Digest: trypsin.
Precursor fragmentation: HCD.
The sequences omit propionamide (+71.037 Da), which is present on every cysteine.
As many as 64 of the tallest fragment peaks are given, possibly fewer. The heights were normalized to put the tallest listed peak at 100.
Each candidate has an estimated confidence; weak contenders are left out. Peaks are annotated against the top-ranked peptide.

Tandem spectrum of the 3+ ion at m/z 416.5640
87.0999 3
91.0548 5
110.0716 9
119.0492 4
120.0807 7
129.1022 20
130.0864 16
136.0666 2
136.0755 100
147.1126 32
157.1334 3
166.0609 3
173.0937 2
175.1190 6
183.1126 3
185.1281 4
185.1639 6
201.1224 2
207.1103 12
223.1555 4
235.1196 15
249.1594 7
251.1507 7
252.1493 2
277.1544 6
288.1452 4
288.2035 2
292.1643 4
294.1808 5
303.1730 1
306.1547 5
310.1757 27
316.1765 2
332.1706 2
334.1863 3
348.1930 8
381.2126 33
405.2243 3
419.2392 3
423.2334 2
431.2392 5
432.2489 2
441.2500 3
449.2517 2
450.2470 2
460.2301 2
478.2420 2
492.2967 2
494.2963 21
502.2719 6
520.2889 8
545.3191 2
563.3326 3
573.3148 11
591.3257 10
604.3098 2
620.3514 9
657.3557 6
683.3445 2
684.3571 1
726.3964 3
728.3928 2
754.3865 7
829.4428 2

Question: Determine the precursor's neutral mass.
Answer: In daltons, 1246.670, from (m/z − 1.00728) × 3.

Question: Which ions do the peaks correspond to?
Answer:
136.08	Imm-Y
381.21	y3
147.11	y1
310.18	y2
494.30	y4
129.10	y1-H2O
130.09	y1-NH3
235.12	internal PH
573.31	b6-H2O
591.33	b6
110.07	Imm-H
348.19	internal AYL
520.29	b5
251.15	internal HL
249.16	internal YL-CO
754.39	b7
657.36	y5
277.15	internal YL
502.27	b5-H2O
306.15	b3
185.13	internal LA
223.16	internal HL-CO
288.15	b3-H2O
292.16	y2-H2O
419.24	b4
157.13	internal LA-CO
563.33	a6
726.40	a7
423.23	internal HLTA
728.39	y6
449.25	internal PHLT
829.44	y7
173.09	internal TA

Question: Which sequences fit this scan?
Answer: APHLTAYLAYK
Confidence: high

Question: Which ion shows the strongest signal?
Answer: It is Imm-Y at m/z 136.0755: the immonium ion of tyrosine.

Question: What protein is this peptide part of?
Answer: Ribosomal protein L3 (PANT1444_LOCUS20510, A0A7S0NGC1, Phaeocystis antarctica), residues 40 to 50.